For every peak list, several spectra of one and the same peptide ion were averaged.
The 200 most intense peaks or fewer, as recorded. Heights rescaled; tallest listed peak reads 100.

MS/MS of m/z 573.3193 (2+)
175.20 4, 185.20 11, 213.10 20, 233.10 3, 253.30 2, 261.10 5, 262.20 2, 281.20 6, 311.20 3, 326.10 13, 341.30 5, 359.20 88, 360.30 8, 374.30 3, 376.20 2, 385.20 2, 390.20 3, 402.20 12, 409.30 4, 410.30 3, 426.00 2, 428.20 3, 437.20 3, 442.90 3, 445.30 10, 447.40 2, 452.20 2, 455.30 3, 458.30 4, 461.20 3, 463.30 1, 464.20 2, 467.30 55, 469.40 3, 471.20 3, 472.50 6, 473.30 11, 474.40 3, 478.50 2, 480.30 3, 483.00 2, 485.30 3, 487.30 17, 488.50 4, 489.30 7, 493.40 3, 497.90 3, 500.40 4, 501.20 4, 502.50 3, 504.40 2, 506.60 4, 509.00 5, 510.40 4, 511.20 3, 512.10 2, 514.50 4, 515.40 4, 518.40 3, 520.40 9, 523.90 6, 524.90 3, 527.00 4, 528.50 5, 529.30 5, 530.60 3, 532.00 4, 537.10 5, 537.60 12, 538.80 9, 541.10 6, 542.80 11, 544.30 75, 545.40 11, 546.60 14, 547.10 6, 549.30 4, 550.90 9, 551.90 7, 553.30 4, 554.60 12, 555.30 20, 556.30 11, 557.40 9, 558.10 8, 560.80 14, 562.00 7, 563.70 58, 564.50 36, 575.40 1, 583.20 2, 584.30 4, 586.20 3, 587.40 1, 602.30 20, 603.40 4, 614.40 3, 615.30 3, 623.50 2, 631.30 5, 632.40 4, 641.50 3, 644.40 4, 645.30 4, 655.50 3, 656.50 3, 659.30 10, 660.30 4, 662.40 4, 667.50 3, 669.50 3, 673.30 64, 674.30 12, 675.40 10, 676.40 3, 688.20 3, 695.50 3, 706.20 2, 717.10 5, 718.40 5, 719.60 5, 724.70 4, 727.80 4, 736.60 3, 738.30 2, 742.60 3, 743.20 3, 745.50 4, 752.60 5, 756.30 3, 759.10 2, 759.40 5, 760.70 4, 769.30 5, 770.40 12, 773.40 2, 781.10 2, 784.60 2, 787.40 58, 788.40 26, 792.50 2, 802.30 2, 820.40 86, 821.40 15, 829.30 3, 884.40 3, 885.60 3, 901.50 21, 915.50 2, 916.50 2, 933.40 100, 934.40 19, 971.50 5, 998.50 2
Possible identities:
1. VILFEGQPSR (99%)
PTMs: none | Calculated mass: 1144.6241 Da | Protein match: Translation initiation factor rli1 (rli1, O60102) | Species: Schizosaccharomyces pombe | Residues the ladder does not order: V1-I2
Peak labels: 359.20 y3, 487.30 y4, 544.30 y5, 673.30 y6, 820.40 y7, 933.40 y8, 467.30 y8++, 213.10 b2, 326.10 b3, 473.30 b4, 602.30 b5, 659.30 b6, 787.40 b7, 884.40 b8, 971.50 b9, 455.30 b4-H2O, 584.30 b5-H2O, 770.40 b7-NH3, 185.20 a2, 445.30 a4, 360.30 y3 isotope, 474.40 b4 isotope, 545.40 y5 isotope, 603.40 b5 isotope, 660.30 b6 isotope, 674.30 y6 isotope, 788.40 b7 isotope, 821.40 y7 isotope, 934.40 y8 isotope

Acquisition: This one is from Schizosaccharomyces pombe. Fragmentation: CID. The fragment scans are low resolution (about ±0.5 m/z).